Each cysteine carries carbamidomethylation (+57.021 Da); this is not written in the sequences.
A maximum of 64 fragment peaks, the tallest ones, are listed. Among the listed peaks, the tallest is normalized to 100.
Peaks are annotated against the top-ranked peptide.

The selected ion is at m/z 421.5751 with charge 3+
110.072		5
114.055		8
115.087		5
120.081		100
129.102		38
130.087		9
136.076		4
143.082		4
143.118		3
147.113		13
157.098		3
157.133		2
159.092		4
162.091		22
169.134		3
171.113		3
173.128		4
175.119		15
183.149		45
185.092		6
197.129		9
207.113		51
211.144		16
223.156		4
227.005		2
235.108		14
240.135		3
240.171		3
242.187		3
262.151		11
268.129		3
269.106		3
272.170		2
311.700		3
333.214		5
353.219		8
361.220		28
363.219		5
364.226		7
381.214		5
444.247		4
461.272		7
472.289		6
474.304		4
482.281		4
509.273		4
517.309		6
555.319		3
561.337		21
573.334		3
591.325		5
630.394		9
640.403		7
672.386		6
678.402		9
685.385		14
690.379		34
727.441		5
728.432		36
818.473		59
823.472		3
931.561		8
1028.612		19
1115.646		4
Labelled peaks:
imm(F) 120.081
y7 818.473
a2 207.113
internal PI-CO 183.149
y6 690.379
y3 361.220
y5 561.337
y9 1028.612
internal PI 211.144
y1 175.119
b2 235.108
y2 262.151
y8 931.561
internal SP 185.092
y4 474.304
y10 1115.646
b5 573.334
internal SP-CO 157.098
internal IK 242.187
y5-H2O++ 272.170
Interpretation: FSPIKESIVSR
Probability: 99%
Modified residues: none | Error: +0.3 ppm | Explained intensity: 59% | Bonds covered: 10 of 10 | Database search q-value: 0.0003 | Precursor neutral mass: 1261.703 Da

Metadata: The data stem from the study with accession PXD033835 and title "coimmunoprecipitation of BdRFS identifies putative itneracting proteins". Sample organism: Brachypodium distachyon. Recorded for this sample: material: leaf; health: healthy; extract: co-immunoprecipitation eluate, in-gel trypsin digest. The digesting enzyme was trypsin. The instrument was Q Exactive HF. The software merged each recognised isotope cluster into one peak at charge 1.